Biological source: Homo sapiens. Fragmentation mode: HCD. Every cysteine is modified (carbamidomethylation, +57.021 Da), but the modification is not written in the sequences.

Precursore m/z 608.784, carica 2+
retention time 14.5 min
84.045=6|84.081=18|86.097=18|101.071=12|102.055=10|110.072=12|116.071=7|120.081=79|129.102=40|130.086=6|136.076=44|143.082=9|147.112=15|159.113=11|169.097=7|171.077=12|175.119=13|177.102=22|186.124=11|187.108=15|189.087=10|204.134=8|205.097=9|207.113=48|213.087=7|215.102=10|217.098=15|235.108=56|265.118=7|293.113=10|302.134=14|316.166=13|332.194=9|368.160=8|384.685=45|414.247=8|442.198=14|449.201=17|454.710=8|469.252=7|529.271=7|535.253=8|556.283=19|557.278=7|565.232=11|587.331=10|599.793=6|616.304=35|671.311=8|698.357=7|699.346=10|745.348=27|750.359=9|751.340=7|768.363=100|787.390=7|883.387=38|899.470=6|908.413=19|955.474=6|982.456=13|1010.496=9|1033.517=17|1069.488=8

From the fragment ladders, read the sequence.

Precursor record: m/z 608.784 | charge 2+ | neutral mass 1215.553 Da.

Start at 19.018 (water plus a proton) and follow the y series from the C-terminus:
y1 147.112: +128.094 = K
y2 204.134: +57.022 = G
y3 332.194: +128.060 = Q
y4 469.252: +137.058 = H
y5 556.283: +87.031 = S
y6 671.311: +115.028 = D
y7 768.363: +97.052 = P
y8 883.387: +115.024 = D
y9 982.456: +99.069 = V
y10 1069.488: +87.032 = S
Remainder from the last y ion to MH+: 147.07 = F

The b ladder begins at 1.007 (a proton) and is read from the N-terminus:
b2 235.108: +234.101 = a gap that could be A + Y, or F + S, or H + P
b4 449.201: +214.093 = a gap that could be D + V

Matched to FSVDPDSHQGK, 1215.552 Da calc.

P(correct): 0.99
Interpreted peaks: Imm-Q-NH3 (84.045), Imm-K-NH3 (84.081), Imm-Q (101.071), Imm-H (110.072), Imm-F (120.081), y1-H2O (129.102), y1-NH3 (130.086), y1 (147.112), y2-H2O (186.124), y2-NH3 (187.108), y2 (204.134), a2 (207.113), DP internal (213.087), VD internal (215.102), b2-H2O (217.098), b2 (235.108), SVD internal (302.134), b3-H2O (316.166), y3 (332.194), y7++ (384.685), y8++ (442.198), b4 (449.201), y4 (469.252), y10++ (535.253), y5 (556.283), PDSHQ internal (565.232), y6 (671.311), y7-H2O (750.359), y7-NH3 (751.340), y7 (768.363), y8 (883.387), y9 (982.456), y10 (1069.488)